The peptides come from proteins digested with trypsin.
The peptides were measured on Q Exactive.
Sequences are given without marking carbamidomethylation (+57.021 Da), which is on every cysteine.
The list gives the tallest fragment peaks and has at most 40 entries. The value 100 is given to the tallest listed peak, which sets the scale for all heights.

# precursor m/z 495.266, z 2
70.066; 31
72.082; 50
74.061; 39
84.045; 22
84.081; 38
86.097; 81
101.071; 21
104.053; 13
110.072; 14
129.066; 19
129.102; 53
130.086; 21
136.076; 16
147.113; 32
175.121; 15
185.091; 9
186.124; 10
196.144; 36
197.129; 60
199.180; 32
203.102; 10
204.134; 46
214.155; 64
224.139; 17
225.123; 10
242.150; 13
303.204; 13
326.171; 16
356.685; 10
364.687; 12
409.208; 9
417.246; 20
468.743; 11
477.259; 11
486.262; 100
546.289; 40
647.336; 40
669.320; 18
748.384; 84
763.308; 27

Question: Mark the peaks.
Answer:
- 486.26: parent-H2O^2
- 748.38: y(7)
- 86.10: imm L/I
- 214.16: a(2)
- 129.10: y(1)-H2O
- 72.08: imm V
- 204.13: y(2)
- 546.29: y(5)
- 647.34: y(6)
- 74.06: imm T
- 84.08: imm K-NH3
- 147.11: y(1)
- 84.05: imm E-H2O
- 101.07: a(1)
- 130.09: y(1)-NH3
- 417.25: y(4)
- 669.32: b(6)-H2O
- 224.14: b(2)-H2O
- 326.17: b(3)-NH3
- 303.20: y(3)
- 242.15: b(2)
- 225.12: b(2)-NH3
- 186.12: y(2)-H2O
- 203.10: int(TT)
- 185.09: int(TT-H2O)

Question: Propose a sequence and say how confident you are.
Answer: QITTENVGK (prob. 0.99)

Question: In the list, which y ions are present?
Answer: y1, y2, y3, y4, y5, y6 and y7.

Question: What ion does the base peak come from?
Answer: The peak at m/z 486.262 belongs to parent-H2O^2, i.e. the whole peptide after loss of water.